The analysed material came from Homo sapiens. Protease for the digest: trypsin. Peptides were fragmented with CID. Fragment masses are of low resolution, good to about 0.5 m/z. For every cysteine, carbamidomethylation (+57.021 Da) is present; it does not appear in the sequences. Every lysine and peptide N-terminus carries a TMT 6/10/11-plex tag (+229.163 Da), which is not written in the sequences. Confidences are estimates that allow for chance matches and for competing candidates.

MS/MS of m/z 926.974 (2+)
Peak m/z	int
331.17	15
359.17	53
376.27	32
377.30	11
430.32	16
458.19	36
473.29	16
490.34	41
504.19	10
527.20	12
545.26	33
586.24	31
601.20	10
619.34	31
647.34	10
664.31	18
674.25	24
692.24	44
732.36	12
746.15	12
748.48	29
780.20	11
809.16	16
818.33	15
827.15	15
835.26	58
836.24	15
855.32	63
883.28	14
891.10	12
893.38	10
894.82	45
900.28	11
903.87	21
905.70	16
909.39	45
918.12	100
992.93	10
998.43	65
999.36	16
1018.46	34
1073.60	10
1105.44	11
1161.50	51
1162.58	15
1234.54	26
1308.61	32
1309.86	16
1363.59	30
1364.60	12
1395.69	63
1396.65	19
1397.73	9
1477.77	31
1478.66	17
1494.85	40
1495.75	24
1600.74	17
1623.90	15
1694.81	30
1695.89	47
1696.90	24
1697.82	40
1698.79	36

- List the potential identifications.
  EVSFYYSEENK
Reliability: confident, 99%

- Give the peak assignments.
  {"y(1) +K": 376.27, "y(2) +N": 490.34, "y(3) +E": 619.34, "y(4) +E": 748.48, "y(5) +S": 835.26, "y(6) +Y": 998.43, "y(7) +Y": 1161.50, "y(8) +F": 1308.61, "y(9) +S": 1395.69, "y(10) +V": 1494.85, "b(1) +E": 359.17, "b(2) +V": 458.19, "b(3) +S": 545.26, "b(4) +F": 692.24, "b(5) +Y": 855.32, "b(6) +Y": 1018.46, "b(7) +S": 1105.44, "b(8) +E": 1234.54, "b(9) +E": 1363.59, "b(10) +N": 1477.77, "y(2)-NH3": 473.29, "y(5)-NH3": 818.33, "b(3)-H2O": 527.20, "b(4)-H2O": 674.25, "a(1)": 331.17, "a(2)": 430.32, "a(4)": 664.31, "precursor-H2O 2+": 918.12, "y(1) M+1": 377.30, "y(5) M+1": 836.24, "y(6) M+1": 999.36, "y(7) M+1": 1162.58, "b(9) M+1": 1364.60, "y(9) M+1": 1396.65, "b(10) M+1": 1478.66, "y(10) M+1": 1495.75}

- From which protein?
  Insulin-like growth factor 1 receptor (IGF1R, P08069), residues 1276 to 1286.